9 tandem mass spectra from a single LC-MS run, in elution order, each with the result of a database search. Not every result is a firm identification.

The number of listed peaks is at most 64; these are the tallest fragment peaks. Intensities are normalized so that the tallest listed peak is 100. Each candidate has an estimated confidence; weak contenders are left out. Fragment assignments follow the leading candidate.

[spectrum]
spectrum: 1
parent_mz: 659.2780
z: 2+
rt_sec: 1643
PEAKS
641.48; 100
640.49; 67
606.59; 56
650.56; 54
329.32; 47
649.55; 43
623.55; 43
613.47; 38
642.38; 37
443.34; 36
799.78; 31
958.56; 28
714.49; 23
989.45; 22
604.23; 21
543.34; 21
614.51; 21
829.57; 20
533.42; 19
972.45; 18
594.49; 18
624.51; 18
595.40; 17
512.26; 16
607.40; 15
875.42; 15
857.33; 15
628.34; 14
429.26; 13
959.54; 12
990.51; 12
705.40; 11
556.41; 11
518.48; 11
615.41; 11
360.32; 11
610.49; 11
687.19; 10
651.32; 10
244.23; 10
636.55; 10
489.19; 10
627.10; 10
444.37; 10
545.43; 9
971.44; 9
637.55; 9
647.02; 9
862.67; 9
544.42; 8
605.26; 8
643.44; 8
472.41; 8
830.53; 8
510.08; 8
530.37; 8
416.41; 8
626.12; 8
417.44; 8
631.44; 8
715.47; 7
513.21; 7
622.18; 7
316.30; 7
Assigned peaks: prec-18^2 = 650.56, y(3) = 329.32, y(6) = 613.47, y(4) = 443.34, y(9) = 958.56, y(7) = 714.49, b(9) = 989.45, b(5) = 604.23, y(8) = 829.57, b(9)-17 = 972.45, b(8) = 875.42, b(8)-18 = 857.33, y(9)+i = 959.54, b(9)+i = 990.51, b(6) = 705.40, y(5) = 556.41, b(3) = 360.32, b(4) = 489.19, y(4)+i = 444.37, b(9)-18 = 971.44, b(5)+i = 605.26, y(8)+i = 830.53, y(7)+i = 715.47
Best candidate: DN(deam)EEDTGLNPGR (almost certain)

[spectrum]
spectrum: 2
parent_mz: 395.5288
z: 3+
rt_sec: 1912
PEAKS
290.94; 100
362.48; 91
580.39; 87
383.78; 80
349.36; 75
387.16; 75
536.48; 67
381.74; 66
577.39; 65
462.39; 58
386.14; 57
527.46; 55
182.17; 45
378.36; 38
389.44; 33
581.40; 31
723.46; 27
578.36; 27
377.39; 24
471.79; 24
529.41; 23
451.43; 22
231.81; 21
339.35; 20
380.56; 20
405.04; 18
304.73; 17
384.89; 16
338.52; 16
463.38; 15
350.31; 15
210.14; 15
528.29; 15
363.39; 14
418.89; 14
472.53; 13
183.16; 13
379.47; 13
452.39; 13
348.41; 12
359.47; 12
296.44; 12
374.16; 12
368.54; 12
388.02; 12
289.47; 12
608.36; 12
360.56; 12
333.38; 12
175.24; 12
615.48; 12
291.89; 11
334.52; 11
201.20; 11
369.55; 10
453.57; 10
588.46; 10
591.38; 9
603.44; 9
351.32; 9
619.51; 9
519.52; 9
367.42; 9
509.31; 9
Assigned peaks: b(6)^2 = 362.48, y(2) = 349.36, y(8)^2 = 536.48, y(4) = 577.39, y(3) = 462.39, b(6) = 723.46, y(4)+i = 578.36, y(7)^2 = 471.79, b(5)^2 = 304.73, y(3)+i = 463.38, y(2)+i = 350.31, b(7)^2 = 418.89, y(4)^2 = 289.47, b(5) = 608.36, y(1) = 175.24, b(4) = 509.31
Best candidate: LEHEVDLC(pam)R (more likely than not)

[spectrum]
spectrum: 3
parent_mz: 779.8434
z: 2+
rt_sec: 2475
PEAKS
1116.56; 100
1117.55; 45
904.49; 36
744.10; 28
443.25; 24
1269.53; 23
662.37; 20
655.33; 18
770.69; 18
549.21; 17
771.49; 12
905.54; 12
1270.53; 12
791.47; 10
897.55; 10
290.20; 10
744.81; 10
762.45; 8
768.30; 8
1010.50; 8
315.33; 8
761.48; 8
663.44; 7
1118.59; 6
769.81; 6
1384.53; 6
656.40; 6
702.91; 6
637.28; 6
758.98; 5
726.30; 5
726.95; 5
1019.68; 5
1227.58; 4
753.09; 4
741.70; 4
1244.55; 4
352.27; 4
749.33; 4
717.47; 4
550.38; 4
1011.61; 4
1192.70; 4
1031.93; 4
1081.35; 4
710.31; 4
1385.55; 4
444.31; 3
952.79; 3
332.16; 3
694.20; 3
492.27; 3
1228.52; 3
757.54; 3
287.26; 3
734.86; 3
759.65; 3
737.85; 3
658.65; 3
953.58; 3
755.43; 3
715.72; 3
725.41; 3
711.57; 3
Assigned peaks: y(10) = 1116.56, y(10)+i = 1117.55, y(8) = 904.49, b(4) = 443.25, b(12) = 1269.53, y(6) = 662.37, b(6) = 655.33, prec-18^2 = 770.69, y(5) = 549.21, y(8)+i = 905.54, b(12)+i = 1270.53, y(7) = 791.47, b(8) = 897.55, y(2) = 290.20, b(7) = 768.30, b(9) = 1010.50, y(6)+i = 663.44, b(13) = 1384.53, b(6)+i = 656.40, y(12)^2 = 702.91, b(6)-18 = 637.28, y(11)-17 = 1227.58, y(11) = 1244.55, y(5)+i = 550.38, b(9)+i = 1011.61, b(13)+i = 1385.55, b(4)+i = 444.31, y(4) = 492.27, y(11)-17+i = 1228.52, a(3) = 287.26
Best candidate: PGC(cam)QPDLELGSDDR (almost certain)

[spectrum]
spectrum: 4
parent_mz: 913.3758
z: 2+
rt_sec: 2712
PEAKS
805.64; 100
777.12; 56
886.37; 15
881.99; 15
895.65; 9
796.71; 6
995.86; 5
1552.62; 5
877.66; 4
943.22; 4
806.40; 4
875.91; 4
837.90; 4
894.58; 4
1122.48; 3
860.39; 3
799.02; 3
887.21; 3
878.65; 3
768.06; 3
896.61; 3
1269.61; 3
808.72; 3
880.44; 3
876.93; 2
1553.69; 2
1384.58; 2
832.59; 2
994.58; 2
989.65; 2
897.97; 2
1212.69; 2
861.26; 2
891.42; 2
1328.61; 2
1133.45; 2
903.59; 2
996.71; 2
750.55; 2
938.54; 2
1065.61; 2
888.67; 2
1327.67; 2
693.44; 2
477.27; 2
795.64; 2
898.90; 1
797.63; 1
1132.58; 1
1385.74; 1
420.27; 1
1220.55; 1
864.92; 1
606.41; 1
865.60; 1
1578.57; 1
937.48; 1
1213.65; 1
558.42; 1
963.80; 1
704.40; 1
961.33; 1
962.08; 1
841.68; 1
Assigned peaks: y(13)^2 = 805.64, y(9) = 1122.48, y(10) = 1269.61, y(11) = 1384.58, b(7) = 832.59, y(8) = 994.58, b(9) = 1133.45, y(11)+i = 1385.74
Best candidate: SEPQDFQED(cam)SWGDTK (more likely than not)

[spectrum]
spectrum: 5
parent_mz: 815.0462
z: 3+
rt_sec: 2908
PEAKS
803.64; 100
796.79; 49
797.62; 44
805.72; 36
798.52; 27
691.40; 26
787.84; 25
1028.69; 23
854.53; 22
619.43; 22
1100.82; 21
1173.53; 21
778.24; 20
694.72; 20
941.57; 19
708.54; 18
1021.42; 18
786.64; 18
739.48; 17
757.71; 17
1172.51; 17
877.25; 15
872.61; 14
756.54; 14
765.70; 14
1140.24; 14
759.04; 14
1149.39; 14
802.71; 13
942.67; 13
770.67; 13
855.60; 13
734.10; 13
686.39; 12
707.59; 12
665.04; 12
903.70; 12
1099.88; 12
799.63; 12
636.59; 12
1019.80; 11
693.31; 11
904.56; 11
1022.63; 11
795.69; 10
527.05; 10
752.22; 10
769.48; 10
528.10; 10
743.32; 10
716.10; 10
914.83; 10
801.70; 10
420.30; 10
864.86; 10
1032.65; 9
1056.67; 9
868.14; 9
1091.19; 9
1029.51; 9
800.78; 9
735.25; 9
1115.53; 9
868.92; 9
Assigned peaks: y(5) = 691.40, y(8) or a(9) = 1028.69, y(6) = 854.53, y(7) = 941.57, b(13)^2 = 708.54, b(16)^2 = 877.25, b(20)^2 or y(20)-18^2 = 1149.39, y(7)+i = 942.67, y(6)+i = 855.60, b(12)^2 = 665.04, b(11)^2 = 636.59, b(15)^2 = 795.69, b(14)^2 = 752.22, b(9) = 1056.67, y(9) = 1115.53
Best candidate: KVAELEEEQSQGSSSYSD(cam)WVK (more likely than not)

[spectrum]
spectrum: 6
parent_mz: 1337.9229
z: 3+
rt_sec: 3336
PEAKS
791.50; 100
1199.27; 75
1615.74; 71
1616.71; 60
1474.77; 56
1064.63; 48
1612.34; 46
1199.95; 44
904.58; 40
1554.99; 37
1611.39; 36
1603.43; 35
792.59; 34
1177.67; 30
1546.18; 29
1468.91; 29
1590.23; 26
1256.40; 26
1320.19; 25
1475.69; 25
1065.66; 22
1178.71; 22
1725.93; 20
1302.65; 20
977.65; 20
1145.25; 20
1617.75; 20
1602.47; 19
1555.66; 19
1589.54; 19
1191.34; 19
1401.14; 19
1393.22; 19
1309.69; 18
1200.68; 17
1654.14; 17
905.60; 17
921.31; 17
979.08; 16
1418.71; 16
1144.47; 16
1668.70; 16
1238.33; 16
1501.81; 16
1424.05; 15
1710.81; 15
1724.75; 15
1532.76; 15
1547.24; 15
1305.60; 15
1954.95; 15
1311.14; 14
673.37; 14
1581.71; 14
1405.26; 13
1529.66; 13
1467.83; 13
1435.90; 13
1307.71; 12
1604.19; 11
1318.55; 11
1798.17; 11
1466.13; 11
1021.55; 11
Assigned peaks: y(7) = 791.50, y(21)^2 = 1199.27, b(14) = 1615.74, b(14)+i = 1616.71, b(26)^2 = 1474.77, y(9) = 1064.63, y(8) = 904.58, b(27)^2 = 1554.99, b(28)^2 = 1611.39, y(7)+i = 792.59, y(10) = 1177.67, y(22)^2 = 1256.40, y(9)+i = 1065.66, y(10)+i = 1178.71, y(17)^2 = 977.65, b(28)-18^2 = 1602.47, y(28)^2 = 1589.54, y(8)+i = 905.60, b(20)^2 = 1144.47, b(13) = 1501.81, y(15) = 1724.75, y(27)^2 = 1532.76
Best candidate: VYDESIQLEHEGTNPC(cam)SVNN(deam)GDC(cam)SQLC(cam)LPTSETTR (more likely than not) / VYDESIQLEHEGTNPC(cam)SVN(deam)NGDC(cam)SQLC(cam)LPTSETTR (less likely)
These differ only in where the modification sits.

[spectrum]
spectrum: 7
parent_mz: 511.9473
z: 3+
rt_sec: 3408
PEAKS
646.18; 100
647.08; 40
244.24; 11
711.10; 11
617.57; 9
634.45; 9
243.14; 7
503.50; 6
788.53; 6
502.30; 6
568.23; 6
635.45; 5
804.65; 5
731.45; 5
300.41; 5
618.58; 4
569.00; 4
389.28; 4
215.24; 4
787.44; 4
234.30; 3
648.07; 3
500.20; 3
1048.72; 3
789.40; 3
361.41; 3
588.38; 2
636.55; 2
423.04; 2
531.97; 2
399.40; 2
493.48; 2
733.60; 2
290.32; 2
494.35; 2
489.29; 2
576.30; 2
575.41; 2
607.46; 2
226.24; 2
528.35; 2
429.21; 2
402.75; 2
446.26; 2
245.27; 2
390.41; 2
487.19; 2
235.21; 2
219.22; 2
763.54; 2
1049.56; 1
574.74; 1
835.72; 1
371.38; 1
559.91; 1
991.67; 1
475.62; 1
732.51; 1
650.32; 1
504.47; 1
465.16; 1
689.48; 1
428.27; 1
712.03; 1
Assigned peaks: none
Best candidate: unidentified

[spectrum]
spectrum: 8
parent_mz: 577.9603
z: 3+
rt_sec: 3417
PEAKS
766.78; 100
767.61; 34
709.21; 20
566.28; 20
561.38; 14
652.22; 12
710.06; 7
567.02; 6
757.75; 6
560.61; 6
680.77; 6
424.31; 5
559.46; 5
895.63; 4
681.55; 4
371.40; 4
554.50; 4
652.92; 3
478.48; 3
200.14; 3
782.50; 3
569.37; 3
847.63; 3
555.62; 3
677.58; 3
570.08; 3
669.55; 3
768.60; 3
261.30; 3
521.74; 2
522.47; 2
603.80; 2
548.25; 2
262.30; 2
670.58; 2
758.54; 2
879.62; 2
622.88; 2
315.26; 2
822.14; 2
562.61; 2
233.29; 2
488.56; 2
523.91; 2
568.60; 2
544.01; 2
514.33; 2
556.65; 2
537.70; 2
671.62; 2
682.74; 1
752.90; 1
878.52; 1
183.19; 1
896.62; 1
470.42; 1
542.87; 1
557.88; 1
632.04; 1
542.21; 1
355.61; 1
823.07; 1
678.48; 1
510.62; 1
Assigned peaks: y(14)^2 = 766.78, y(13)^2 = 709.21, y(11)^2 = 652.22, b(2) = 200.14
Best candidate: AQDGGPPHWDSLVPVR picked at isotope +1 (almost certain)

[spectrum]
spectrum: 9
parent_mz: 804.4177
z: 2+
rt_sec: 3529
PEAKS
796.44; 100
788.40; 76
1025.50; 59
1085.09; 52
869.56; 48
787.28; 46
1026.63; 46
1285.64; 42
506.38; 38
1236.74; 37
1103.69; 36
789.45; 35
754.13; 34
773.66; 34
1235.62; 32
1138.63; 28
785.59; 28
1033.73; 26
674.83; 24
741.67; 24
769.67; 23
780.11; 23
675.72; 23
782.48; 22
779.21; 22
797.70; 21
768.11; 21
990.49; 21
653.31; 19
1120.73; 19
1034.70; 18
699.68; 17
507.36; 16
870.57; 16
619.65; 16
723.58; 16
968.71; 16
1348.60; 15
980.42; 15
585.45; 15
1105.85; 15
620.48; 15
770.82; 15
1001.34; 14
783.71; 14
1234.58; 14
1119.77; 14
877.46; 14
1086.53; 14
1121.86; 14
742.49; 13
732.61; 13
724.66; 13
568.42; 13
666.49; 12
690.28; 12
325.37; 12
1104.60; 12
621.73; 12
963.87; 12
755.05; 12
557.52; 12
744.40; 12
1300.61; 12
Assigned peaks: y(4) = 506.38, y(4)+i = 507.36, y(11) = 1234.58, y(10) = 1119.77, y(6) = 732.61
Best candidate: FLIDSN(deam)GQIITTER (about even) / FLIDSNGQ(deam)IITTER (less likely)
These differ only in where the modification sits.

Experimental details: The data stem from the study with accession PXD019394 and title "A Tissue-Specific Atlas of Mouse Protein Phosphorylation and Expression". The sample comes from Mus musculus. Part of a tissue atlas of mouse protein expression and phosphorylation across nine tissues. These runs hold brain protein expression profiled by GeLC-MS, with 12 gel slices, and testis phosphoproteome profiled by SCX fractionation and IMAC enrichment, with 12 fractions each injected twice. Sample details: run type: fraction series; material: brain; extract: whole proteome, in-gel tryptic digest; fraction: 1. Proteins were subjected to digestion with trypsin. Peptides were fragmented with CID and the spectra were recorded on LTQ Orbitrap. Fragments were measured at unit resolution, so match them within 0.5 m/z.